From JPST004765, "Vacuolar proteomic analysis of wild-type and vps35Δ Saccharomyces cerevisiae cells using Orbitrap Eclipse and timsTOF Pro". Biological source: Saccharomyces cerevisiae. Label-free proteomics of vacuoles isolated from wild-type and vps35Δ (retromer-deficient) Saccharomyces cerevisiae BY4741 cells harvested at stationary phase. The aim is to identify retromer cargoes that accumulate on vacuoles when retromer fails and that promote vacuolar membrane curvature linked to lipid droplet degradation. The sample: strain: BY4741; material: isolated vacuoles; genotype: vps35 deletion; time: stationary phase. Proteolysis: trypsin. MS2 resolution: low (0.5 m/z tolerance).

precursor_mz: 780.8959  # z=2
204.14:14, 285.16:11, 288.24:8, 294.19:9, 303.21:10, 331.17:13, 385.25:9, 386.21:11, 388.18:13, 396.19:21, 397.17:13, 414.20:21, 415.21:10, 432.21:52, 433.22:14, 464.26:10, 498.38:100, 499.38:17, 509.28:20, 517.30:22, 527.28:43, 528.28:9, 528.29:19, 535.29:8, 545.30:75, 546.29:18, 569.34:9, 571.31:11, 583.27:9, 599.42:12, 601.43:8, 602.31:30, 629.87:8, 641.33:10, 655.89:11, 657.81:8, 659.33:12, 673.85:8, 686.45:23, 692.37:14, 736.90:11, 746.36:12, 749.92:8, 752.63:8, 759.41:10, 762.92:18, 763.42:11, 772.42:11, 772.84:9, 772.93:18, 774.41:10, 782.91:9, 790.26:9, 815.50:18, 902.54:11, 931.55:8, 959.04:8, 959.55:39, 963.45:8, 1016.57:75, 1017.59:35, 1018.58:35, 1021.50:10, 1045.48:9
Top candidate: GGTSELGGSESTPLLR
Confidence in the match: 99%
Mods: none
Molecular formula: C64H109N19O26
Calculated mass: 1559.7791 Da
Mass error: -1.2 ppm
Share of listed intensity explained: 61%
Bonds covered: 11 of 15
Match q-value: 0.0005
Species: Saccharomyces cerevisiae
Assignments:
204.14:14 = none, 285.16:11 = b4-H2O, 288.24:8 = y2, 294.19:9 = none, 303.21:10 = b4, 331.17:13 = none, 385.25:9 = none, 386.21:11 = none, 388.18:13 = none, 396.19:21 = none, 397.17:13 = none, 414.20:21 = b5-H2O, 415.21:10 = none, 432.21:52 = b5, 433.22:14 = b5 iso1, 464.26:10 = none, 498.38:100 = y4, 499.38:17 = y4 iso1, 509.28:20 = none, 517.30:22 = a6, 527.28:43 = b6-H2O, 528.28:9 = b6-H2O iso1, 528.29:19 = none, 535.29:8 = none, 545.30:75 = b6, 546.29:18 = b6 iso1, 569.34:9 = none, 571.31:11 = none, 583.27:9 = none, 599.42:12 = y5, 601.43:8 = none, 602.31:30 = b7, 629.87:8 = y12 2+, 641.33:10 = b8-H2O, 655.89:11 = none, 657.81:8 = none, 659.33:12 = b8, 673.85:8 = none, 686.45:23 = y6, 692.37:14 = none, 736.90:11 = none, 746.36:12 = b9, 749.92:8 = none, 752.63:8 = y15 2+, 759.41:10 = none, 762.92:18 = none, 763.42:11 = none, 772.42:11 = none, 772.84:9 = none, 772.93:18 = none, 774.41:10 = none, 782.91:9 = none, 790.26:9 = none, 815.50:18 = y7, 902.54:11 = y8, 931.55:8 = none, 959.04:8 = none, 959.55:39 = y9, 963.45:8 = none, 1016.57:75 = y10, 1017.59:35 = y10 iso1, 1018.58:35 = none, 1021.50:10 = none, 1045.48:9 = b12-H2O